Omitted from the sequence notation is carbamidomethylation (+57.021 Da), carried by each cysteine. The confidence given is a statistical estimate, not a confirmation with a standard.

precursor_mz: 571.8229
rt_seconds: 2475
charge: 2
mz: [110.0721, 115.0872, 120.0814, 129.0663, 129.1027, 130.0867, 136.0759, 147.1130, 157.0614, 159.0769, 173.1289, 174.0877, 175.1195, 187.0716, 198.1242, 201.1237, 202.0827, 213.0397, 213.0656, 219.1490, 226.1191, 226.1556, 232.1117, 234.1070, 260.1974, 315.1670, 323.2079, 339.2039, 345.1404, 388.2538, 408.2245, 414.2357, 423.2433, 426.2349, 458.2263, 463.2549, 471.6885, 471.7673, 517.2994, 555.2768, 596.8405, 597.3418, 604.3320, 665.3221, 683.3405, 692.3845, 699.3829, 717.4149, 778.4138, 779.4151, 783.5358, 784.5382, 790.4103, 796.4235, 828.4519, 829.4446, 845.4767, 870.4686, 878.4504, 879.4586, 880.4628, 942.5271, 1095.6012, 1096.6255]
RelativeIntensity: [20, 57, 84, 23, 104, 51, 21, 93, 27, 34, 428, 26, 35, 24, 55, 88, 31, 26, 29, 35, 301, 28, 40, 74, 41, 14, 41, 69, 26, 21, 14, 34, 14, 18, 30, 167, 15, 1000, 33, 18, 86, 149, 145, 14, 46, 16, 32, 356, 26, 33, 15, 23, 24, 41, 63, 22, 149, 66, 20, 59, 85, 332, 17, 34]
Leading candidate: SLPQLSEQIK, almost certain, 99%
Molecular formula: C50H87N13O17; Monoisotopic mass: 1141.6343 Da; Precursor mass error: -2.7 ppm; Intensity explained: 72%; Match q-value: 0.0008; Source protein: Myxovirus (Influenza virus) resistance G isoform X1 (mxg, A0A8M3APM4); Position in protein: 335-344; Protein's organism: Danio rerio; Precursor neutral mass: 1141.631 Da; Order not fixed by the main ion series: S1-L2
Labelled peaks: 147.1130 (y1 +K), 260.1974 (y2 +I), 388.2538 (y3 +Q), 517.2994 (y4 +E), 604.3320 (y5 +S), 717.4149 (y6 +L), 845.4767 (y7 +Q), 423.2433 (y7(2+)), 942.5271 (y8 +P), 471.7673 (y8(2+)), 201.1237 (b2 +SL), 426.2349 (b4 +PQ), 129.1027 (y1-18), 130.0867 (y1-17), 828.4519 (y7-17), 414.2357 (y7-18(2+)), 463.2549 (y8-17(2+)), 408.2245 (b4-18), 173.1289 (a2), 198.1242 (PQ-28 internal), 226.1191 (PQ internal), 339.2039 (LPQ internal), 345.1404 (SEQ internal), 458.2263 (QLSE internal), 555.2768 (PQLSE internal), 683.3405 (PQLSEQ internal)

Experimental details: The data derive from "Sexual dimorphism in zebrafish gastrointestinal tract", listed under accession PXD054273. The sample material stems from Danio rerio. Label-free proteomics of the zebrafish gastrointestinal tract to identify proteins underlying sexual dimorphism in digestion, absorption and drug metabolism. The sample: material: gastrointestinal tract. The proteins were cleaved with trypsin. Spectra were recorded on Q Exactive HF using HCD fragmentation.